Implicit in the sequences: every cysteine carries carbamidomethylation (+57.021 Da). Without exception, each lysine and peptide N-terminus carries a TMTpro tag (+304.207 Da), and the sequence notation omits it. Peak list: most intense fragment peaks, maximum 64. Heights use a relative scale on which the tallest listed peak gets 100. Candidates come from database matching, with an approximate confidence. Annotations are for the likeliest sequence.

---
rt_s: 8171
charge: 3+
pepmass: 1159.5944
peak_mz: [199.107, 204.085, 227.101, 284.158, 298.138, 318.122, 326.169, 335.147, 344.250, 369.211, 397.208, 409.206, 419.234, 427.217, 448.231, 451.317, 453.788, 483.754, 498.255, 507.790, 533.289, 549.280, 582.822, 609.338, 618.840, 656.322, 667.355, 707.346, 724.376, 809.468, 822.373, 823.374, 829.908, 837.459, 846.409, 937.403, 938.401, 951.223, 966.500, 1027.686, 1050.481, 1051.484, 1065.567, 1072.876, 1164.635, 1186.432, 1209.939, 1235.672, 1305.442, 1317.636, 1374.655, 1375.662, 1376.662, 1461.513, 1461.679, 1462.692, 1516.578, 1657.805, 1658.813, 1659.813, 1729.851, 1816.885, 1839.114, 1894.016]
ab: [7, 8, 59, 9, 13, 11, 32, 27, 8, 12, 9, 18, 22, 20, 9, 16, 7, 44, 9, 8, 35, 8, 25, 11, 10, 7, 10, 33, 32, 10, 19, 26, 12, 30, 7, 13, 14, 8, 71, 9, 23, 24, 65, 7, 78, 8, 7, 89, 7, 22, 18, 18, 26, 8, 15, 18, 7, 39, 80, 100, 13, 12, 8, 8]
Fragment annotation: int. PE-CO at 199.11; int. PE at 227.10; int. PVS at 284.16; int. APE at 298.14; y2-NH3 at 318.12; int. PEV at 326.17; y2 at 335.15; int. VAPE at 397.21; int. PEVT at 427.22; y3 at 448.23; y4 at 549.28; b4 at 667.36; y6 at 707.35; b5 at 724.38; a6 at 809.47; y7 at 822.37; b6 at 837.46; y8 at 937.40; y8 iso1 at 938.40; b7 at 966.50; y9 at 1050.48; y9 iso1 at 1051.48; b8 at 1065.57; b9 at 1164.64; b10 at 1235.67; y12 at 1317.64; y13 at 1374.66; y13 iso1 at 1375.66; y13 iso2 at 1376.66; y14 at 1461.68; y14 iso1 at 1462.69; y16 at 1657.81
Interpretation: STSSGLEVVAPEVTSAPVSGPGILDDSATICR, 99%
PTMs: only the fixed ones; Calculated mass: 3475.7677 Da; Mass error: -1.8 ppm; Matched intensity: 61%; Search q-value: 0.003; Cleavage: one end was not made by the enzyme; Order taken from the database: S1-S4, P11-A16, P17-V18, P21-I23, S27-A28, C31-R32

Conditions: Digested with trypsin. Fragmentation used: HCD.